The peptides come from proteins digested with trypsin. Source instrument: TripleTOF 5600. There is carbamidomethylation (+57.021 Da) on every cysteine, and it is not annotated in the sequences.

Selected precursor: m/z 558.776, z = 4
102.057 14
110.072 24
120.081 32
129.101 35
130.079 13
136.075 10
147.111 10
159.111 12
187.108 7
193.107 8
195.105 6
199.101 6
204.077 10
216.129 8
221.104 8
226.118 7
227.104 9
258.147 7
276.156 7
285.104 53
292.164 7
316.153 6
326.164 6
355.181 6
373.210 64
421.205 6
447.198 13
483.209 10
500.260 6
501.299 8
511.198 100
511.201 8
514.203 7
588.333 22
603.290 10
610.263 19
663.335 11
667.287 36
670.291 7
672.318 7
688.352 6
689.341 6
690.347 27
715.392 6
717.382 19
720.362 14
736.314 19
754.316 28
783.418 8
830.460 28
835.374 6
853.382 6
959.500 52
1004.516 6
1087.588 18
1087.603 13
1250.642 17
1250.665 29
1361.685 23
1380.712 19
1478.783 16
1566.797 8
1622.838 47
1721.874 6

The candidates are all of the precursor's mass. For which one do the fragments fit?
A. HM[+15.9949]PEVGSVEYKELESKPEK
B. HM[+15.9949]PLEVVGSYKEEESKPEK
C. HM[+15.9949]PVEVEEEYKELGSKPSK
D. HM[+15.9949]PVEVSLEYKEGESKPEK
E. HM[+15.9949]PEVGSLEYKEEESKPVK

A, namely HM[+15.9949]PEVGSVEYKELESKPEK. Per candidate, the matched b and y ions number 22 for A, 8 for B, 4 for C, 10 for D and 10 for E.

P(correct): 0.99
Assignments:
ion	m/z
immonium E	102.057
immonium H	110.072
y1-H2O	129.101
immonium Y	136.075
y1	147.111
y3^2	187.108
b2-CH4SO	221.104
int PE	227.104
y2-H2O	258.147
y2	276.156
b2	285.104
int YK	292.164
int SVE	316.153
y3	373.210
b4-CH4SO	447.198
y4	501.299
b4	511.198
y5	588.333
b6-CH4SO	603.290
b5	610.263
b6	667.287
y11^2	690.347
y6	717.382
b7-H2O	736.314
b7	754.316
y13^2	783.418
y7	830.460
b8-H2O	835.374
b8	853.382
y8	959.500
y9	1087.603
y10	1250.665
y11-H2O	1361.685
y12	1478.783
y14	1622.838
y15	1721.874